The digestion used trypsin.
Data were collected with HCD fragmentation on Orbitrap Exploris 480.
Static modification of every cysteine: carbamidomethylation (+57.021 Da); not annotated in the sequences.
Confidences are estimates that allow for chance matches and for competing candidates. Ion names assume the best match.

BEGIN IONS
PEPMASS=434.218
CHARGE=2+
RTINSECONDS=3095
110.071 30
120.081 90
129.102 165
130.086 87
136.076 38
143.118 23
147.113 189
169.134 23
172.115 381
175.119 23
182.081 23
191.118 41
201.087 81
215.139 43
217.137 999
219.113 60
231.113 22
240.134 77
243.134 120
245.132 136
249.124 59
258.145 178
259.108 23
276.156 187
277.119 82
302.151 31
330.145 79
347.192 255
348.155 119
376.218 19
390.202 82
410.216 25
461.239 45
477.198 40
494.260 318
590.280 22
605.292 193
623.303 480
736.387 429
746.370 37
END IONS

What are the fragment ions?
120.081 -> imm(F), 129.102 -> y1-18, 130.086 -> y1-17, 147.113 -> y1, 191.118 -> int FA-28, 201.087 -> int AE, 215.139 -> int LE-28, 217.137 -> a2, 219.113 -> int FA, 243.134 -> int LE, 245.132 -> b2, 249.124 -> int EF-28, 258.145 -> y2-18, 259.108 -> int EF-18, 276.156 -> y2, 277.119 -> int EF, 330.145 -> int EFA-18, 347.192 -> y3, 348.155 -> int EFA, 390.202 -> int LEF, 461.239 -> int LEFA, 477.198 -> int EFAE, 494.260 -> y4, 605.292 -> y5-18, 623.303 -> y5, 736.387 -> y6

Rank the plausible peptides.
MLEFAEK
Est. probability: 99%
Other candidates: none close

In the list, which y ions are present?
y1, y2, y3, y4, y5 and y6.

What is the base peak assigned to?
m/z 217.137 represents a2, namely the first 2 residues (ML), charge 1+, minus CO.

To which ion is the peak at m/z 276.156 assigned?
m/z 276.156 corresponds to y2, i.e. the last 2 residues (EK), charge 1+.

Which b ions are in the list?
b2.